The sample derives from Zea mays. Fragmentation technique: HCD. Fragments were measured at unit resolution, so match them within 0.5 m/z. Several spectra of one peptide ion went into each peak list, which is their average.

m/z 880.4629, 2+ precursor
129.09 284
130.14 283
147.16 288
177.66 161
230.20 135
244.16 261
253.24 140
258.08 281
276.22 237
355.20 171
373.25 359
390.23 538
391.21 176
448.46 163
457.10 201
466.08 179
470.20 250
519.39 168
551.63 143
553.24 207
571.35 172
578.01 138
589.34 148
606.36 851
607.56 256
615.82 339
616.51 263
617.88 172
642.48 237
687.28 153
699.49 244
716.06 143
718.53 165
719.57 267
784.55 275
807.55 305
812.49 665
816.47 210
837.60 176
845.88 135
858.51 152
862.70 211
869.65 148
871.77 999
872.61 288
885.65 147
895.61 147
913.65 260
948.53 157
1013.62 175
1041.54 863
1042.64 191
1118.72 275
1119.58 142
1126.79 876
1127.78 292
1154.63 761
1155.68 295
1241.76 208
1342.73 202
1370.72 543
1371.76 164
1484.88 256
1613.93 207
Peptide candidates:
1) LREATAGLTQISENEK (confidence 99%)
Mods: none
Elemental formula: C73H126N22O28
Calculated monoisotopic mass: 1758.9112 Da
Intensity explained: 66%
Cleavages seen: 12 of 15
Stretches of unproven order: L1-A4
Assigned peaks: y1-H2O at 129.09, y1 at 147.16, b2-NH3 at 253.24, y2-H2O at 258.08, y2 at 276.22, y3-NH3 at 373.25, y3 at 390.23, y3 isotope at 391.21, b4 at 470.20, y4 at 519.39, b5-H2O at 553.24, b5 at 571.35, b11++ at 578.01, y5-NH3 at 589.34, y5 at 606.36, b6 at 642.48, b7 at 699.49, y6 at 719.57, a8 at 784.55, b15++ at 807.55, b8 at 812.49, parent-H2O++ at 871.77, b9-H2O at 895.61, b9 at 913.65, y8 at 948.53, a10 at 1013.62, b10 at 1041.54, b10 isotope at 1042.64, y10 at 1118.72, y10 isotope at 1119.58, b11 at 1154.63, b11 isotope at 1155.68, b12 at 1241.76, b13 at 1370.72, b13 isotope at 1371.76, b14 at 1484.88, b15 at 1613.93